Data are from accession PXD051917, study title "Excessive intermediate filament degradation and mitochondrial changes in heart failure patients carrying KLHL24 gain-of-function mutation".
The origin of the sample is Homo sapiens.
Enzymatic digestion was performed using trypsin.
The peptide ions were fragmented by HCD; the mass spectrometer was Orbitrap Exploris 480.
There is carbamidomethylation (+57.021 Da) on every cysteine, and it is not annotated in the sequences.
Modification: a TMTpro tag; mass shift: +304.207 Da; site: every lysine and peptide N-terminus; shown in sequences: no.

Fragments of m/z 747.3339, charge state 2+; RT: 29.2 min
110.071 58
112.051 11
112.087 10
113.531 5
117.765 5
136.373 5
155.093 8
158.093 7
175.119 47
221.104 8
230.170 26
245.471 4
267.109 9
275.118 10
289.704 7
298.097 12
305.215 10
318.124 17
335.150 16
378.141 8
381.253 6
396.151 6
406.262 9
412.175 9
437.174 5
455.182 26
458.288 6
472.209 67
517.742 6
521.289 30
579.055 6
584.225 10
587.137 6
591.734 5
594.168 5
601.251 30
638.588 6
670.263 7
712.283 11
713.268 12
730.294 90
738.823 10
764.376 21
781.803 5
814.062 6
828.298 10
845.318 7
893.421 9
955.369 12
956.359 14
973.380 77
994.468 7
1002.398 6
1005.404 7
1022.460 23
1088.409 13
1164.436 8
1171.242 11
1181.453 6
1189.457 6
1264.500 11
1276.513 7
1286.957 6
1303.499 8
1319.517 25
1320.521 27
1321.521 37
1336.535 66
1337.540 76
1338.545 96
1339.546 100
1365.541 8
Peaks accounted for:
175.119 y1
335.150 y2
472.209 y3
601.251 y4
730.294 y5
845.318 y6
973.380 y7
1088.409 y8
406.262 b1
521.289 b2
764.376 b4
893.421 b5
1022.460 b6
158.093 y1-NH3
318.124 y2-NH3
455.182 y3-NH3
584.225 y4-NH3
712.283 y5-H2O
713.268 y5-NH3
828.298 y6-NH3
955.369 y7-H2O
956.359 y7-NH3
994.468 a6
738.823 precursor-NH3^2+
267.109 int. EH
298.097 int. HC
378.141 int. EEH-H2O
396.151 int. EEH
110.071 imm H
112.087 imm R-NH3
305.215 cleaved tag
Peptide: TDQDEEHCR
Match probability: 0.99
Other candidates: none
Calculated mass: 1492.6537 Da
Intensity explained: 50%
Bond coverage: 8 of 8
Neutral mass: 1492.653 Da
Stretches of unproven order: none